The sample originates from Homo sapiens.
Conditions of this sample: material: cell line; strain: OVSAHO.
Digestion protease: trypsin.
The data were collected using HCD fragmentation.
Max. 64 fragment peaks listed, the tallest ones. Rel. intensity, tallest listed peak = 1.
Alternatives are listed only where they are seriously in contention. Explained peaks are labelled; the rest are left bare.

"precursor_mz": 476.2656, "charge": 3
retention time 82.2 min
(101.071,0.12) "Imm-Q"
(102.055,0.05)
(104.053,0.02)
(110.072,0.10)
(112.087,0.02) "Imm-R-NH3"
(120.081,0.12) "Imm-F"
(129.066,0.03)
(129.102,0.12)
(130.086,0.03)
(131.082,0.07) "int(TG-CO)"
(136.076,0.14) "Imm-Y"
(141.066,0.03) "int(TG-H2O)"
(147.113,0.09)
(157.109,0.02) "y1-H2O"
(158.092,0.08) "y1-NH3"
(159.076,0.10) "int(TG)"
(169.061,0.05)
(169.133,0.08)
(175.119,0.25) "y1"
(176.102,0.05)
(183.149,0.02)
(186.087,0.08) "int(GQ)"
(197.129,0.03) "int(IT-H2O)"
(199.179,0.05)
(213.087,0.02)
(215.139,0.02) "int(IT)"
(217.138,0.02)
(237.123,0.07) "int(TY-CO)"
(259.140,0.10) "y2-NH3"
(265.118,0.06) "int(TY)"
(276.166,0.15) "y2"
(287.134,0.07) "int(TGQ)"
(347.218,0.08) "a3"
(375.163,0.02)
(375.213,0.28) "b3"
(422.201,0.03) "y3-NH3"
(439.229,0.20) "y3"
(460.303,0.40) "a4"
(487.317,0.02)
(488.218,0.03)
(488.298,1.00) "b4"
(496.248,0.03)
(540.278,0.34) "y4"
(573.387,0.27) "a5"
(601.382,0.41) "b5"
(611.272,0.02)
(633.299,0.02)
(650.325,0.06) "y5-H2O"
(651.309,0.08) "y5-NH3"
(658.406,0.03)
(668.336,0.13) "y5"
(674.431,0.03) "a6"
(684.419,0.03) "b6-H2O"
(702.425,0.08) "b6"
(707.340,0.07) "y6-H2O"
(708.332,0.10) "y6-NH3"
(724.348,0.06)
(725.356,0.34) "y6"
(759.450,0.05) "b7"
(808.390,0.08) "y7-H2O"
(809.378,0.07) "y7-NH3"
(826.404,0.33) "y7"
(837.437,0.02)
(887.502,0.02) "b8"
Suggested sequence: RAFIITGQTYTR
Chance of being right: 99%
Alternatives: none in contention
PTMs: none
Chemical formula: C64H103N19O18
Precursor mass error: +1.5 ppm
Source protein: Adenylosuccinate lyase (ADSL, P30566)
Location: 234-245
Species: Homo sapiens
Order taken from the database: R1-F3